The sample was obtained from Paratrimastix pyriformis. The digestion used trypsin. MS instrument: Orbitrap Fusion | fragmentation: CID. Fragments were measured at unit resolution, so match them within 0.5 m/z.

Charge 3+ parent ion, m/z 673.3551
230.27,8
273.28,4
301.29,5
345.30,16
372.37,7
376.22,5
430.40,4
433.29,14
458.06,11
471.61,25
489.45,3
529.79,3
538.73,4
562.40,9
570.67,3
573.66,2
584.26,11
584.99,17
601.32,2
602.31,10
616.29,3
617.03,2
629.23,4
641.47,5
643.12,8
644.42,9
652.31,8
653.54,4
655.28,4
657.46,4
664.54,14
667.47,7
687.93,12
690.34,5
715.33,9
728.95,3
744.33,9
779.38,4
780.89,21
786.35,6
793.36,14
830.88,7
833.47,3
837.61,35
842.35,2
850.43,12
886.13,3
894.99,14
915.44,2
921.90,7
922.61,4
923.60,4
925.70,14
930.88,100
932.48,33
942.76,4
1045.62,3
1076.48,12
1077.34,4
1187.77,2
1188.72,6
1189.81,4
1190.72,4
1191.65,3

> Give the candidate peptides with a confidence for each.
[TMT6plex]-DLWAARPEC[Carbamidomethyl]QEGK[TMT6plex] (0.99)

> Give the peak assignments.
345.30,b1
376.22,y1
430.40,a2
433.29,y2
458.06,b2
471.61,b6++
538.73,y7++
562.40,y3
584.99,b8++
616.29,a3
617.03,y8++
644.42,b3
652.31,y9++
687.93,y10++
690.34,y4
715.33,b4
728.95,b10++
780.89,y11++
786.35,b5
793.36,b11++
833.47,y5-NH3
837.61,y12++
850.43,y5
1076.48,y7
1077.34,y7 13C

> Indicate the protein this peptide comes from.
Hect e3 ubiquitin (PAPYR_1163, A0ABQ8UUA3), residues 292 to 304 (not unique: other genes encoding it, 1).

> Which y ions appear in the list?
y1, y2, y3, y4, y5, y7, y8, y9, y10, y11 and y12.

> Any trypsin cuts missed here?
Missed sites: 0.

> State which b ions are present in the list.
b1, b2, b3, b4, b5, b6, b8, b10 and b11.